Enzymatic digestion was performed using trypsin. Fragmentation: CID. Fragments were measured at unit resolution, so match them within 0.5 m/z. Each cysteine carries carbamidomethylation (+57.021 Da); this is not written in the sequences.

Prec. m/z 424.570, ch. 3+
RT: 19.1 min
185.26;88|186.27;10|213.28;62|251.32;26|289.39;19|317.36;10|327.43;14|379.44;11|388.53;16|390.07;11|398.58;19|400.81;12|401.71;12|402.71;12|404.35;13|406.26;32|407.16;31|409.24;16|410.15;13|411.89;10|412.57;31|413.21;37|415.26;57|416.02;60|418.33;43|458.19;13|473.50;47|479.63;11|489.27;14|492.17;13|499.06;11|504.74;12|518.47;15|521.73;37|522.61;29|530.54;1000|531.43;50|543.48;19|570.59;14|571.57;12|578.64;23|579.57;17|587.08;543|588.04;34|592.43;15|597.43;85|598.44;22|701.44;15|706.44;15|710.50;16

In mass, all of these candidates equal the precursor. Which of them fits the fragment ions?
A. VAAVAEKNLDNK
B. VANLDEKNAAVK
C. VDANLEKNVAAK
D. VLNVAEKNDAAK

Option D. Ion matches (b and y): 3 for A, 5 for B, 5 for C and 10 for D.

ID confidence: almost certain, 99%
Annotated peaks: 530.54 y10++ | 587.08 y11++ | 185.26 a2 | 213.28 b2 | 473.50 y9++